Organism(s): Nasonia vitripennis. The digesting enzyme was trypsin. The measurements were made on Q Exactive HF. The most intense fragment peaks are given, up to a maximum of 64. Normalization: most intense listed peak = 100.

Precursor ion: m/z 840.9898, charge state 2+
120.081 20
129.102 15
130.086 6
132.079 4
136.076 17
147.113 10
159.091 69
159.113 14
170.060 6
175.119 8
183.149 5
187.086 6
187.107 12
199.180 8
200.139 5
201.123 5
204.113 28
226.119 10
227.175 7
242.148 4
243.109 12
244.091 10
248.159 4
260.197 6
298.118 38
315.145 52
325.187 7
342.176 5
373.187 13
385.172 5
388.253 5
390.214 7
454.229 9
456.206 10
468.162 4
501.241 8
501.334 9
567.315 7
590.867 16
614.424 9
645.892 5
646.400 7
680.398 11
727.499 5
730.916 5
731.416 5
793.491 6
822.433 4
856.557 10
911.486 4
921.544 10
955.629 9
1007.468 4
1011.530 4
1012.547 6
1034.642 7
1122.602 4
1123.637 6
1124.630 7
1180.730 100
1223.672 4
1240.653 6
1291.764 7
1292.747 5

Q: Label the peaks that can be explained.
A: y1 at 147.11, y2 at 260.20, y3 at 388.25, y4 at 501.33, y5 at 614.42, y6 at 727.50, y7 at 856.56, y8 at 955.63, y10 at 1180.73, y10 2+ at 590.87, b2 at 187.11, b3 at 373.19, b4 at 501.24, y1-H2O at 129.10, y1-NH3 at 130.09, y11-NH3 at 1291.76, y11-H2O 2+ at 645.89, a2 at 159.11, internal IL-CO at 199.18, internal QP at 226.12, internal IL at 227.18, internal LQ at 242.15, internal WQ at 315.15, internal PQV at 325.19, internal PQVE at 454.23, internal PQVEI at 567.32, internal PQVEIL at 680.40, immonium W at 159.09

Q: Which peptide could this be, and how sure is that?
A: SVWQPQVEILLQLK
Conf.: 0.99
Lower-ranked matches: n/a

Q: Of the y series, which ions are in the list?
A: y1, y2, y3, y4, y5, y6, y7, y8 and y10.

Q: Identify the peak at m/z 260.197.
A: m/z 260.197 is y2: the last 2 residues (LK), charge 1+.

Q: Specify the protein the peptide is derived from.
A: Methionine--tRNA ligase, cytoplasmic (100118578, A0A7M7LKN2), residues 932 to 945.

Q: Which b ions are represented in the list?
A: b2, b3 and b4.